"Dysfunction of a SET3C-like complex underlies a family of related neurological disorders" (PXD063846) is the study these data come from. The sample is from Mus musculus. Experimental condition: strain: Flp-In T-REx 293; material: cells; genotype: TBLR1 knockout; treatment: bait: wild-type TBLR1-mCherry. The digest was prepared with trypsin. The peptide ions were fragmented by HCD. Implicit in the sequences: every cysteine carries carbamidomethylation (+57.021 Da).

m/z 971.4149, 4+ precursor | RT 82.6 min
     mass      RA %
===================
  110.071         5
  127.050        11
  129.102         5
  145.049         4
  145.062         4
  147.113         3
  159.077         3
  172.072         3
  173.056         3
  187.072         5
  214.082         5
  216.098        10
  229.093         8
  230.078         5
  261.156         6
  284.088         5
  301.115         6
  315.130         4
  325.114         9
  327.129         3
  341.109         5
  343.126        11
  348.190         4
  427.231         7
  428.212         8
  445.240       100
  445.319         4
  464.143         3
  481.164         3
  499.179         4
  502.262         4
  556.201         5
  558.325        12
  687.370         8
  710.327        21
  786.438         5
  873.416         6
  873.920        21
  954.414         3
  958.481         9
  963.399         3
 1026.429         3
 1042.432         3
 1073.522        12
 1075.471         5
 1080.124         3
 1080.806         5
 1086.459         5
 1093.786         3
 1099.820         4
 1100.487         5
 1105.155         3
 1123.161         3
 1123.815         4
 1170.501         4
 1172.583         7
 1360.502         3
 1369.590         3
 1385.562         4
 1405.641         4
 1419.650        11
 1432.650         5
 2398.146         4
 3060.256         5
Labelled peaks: no ion series assigned
Top candidate: unknown